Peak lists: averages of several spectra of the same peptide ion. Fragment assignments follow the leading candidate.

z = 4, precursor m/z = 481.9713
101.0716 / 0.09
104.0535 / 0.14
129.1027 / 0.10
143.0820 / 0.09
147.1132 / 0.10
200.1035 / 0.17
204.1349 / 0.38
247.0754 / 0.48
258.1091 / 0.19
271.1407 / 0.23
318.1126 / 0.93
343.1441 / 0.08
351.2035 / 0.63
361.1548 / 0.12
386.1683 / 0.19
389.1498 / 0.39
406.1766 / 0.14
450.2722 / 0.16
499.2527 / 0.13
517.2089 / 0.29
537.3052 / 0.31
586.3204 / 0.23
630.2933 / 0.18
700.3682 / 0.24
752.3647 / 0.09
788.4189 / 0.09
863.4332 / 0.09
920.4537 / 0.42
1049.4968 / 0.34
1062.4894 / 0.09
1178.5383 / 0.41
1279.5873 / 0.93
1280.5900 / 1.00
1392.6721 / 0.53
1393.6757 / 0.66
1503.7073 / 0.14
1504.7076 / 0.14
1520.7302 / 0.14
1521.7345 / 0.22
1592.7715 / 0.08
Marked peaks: [(101.07, "Q immonium"), (104.05, "M immonium"), (129.10, "y1-H2O"), (143.08, "internal AA"), (147.11, "y1"), (200.10, "internal AQ"), (204.13, "y2"), (258.11, "internal DAA"), (271.14, "internal AAQ"), (351.20, "y3"), (386.17, "internal DAAQ"), (450.27, "y4"), (537.31, "y5"), (700.37, "y6"), (863.43, "y7"), (920.45, "y8"), (1049.50, "y9"), (1178.54, "y10"), (1279.59, "y11"), (1280.59, "y11+i"), (1392.67, "y12"), (1393.68, "y12+i"), (1503.71, "y13-NH3"), (1504.71, "y13-NH3+i"), (1520.73, "y13"), (1521.73, "y13+i")]
Proposed peptide: M(ox)DAAQLTEEGYYSVFGK - 99%
Calculated monoisotopic mass: 1923.8560 Da
Intensity explained: 71%
Bonds covered: 13 of 16
From protein: Aconitate hydratase B (acnB, P36683)
Species: Escherichia coli

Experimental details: Origin (species): Escherichia coli. These are HCD spectra.